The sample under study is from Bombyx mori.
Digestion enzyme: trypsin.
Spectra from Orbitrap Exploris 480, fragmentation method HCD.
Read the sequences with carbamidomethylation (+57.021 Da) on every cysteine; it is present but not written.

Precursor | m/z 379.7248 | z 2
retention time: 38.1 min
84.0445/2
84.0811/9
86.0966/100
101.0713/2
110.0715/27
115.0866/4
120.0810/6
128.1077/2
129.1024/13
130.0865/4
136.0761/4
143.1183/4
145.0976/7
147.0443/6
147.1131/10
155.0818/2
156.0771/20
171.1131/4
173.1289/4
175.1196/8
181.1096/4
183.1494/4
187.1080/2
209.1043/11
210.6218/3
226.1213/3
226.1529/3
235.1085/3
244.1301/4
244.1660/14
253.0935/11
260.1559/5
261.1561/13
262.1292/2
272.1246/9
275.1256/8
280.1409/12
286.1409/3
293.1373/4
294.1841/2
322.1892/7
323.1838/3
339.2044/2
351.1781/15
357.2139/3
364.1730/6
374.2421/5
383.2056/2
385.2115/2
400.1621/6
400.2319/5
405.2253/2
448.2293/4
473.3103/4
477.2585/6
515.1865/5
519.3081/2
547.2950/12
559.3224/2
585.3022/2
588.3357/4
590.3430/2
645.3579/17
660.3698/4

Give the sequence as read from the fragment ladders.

A precursor at m/z 379.7248 with charge 2+ means a neutral mass of 757.435 Da.

Start at 19.018 (water plus a proton) and follow the y series from the C-terminus:
y1 147.1131: +128.0953 = K
y2 261.1561: +114.0430 = N
y3 374.2421: +113.0860 = L/I
y4 473.3103: +99.0682 = V
y5 588.3357: +115.0254 = D
y6 645.3579: +57.0222 = G
Gap from the last y ion to MH+: 113.08 = L/I

Take a proton (1.007) as the start and read the b series from the N-terminus:
b2 171.1131: +170.1058 = maybe A + V, or G + L/I; order not shown
b3 286.1409: +115.0278 = D
b4 385.2115: +99.0706 = V
MH+ less water exceeds the last b ion by 355.22, corresponding to an unassigned stretch

The matching peptide is LGDVINK; 757.433 Da is its calculated mass. The mass differences alone cannot distinguish L from I.

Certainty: 0.99
Interpreted peaks: Imm-L/I = 86.0966, y6 = 645.3579, y1-18 = 129.1024, y2 = 261.1561, y1 = 147.1131, Imm-K-17 = 84.0811, GDV internal = 272.1246, y3 = 374.2421, y1-17 = 130.0865, b2 = 171.1131, a2 = 143.1183, y5 = 588.3357, y2-17 = 244.1301, y4 = 473.3103, b3 = 286.1409, y6^2 = 323.1838, y3-17 = 357.2139, b4 = 385.2115